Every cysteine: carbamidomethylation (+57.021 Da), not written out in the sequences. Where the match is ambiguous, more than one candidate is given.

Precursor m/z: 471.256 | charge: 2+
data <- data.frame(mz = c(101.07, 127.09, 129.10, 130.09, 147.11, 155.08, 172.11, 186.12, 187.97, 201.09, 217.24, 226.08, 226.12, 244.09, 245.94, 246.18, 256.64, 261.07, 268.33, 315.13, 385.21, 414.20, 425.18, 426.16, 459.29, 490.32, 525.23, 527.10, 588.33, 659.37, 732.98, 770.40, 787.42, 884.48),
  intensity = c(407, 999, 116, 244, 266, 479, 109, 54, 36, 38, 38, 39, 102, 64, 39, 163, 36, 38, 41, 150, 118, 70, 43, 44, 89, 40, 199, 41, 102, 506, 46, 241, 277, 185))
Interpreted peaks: 127.09 [a2] | 659.37 [y6] | 155.08 [b2] | 101.07 [immonium Q] | 787.42 [y7] | 147.11 [y1] | 130.09 [y1-NH3] | 770.40 [y7-NH3] | 884.48 [y8] | 246.18 [y2] | 315.13 [AEN internal] | 385.21 [y7-H2O++] | 129.10 [y1-H2O] | 226.12 [PQ internal] | 588.33 [y5] | 459.29 [y4] | 414.20 [AENV internal] | 244.09 [EN internal] | 226.08 [EN-H2O internal] | 201.09 [AE internal]
Putative IDs:
- GPQAENVVK (0.99)
Chemical formula: C40H68N12O14
Calculated monoisotopic mass: 940.4978 Da
Explained intensity: 85%
Cleavages seen: 7 of 8
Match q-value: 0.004
Observed mass: 940.497 Da

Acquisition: Cleavage enzyme: trypsin. What were the spectra measured on? Q Exactive. Multiply charged fragments may be listed at their singly charged m/z, since the data were charge-deconvoluted.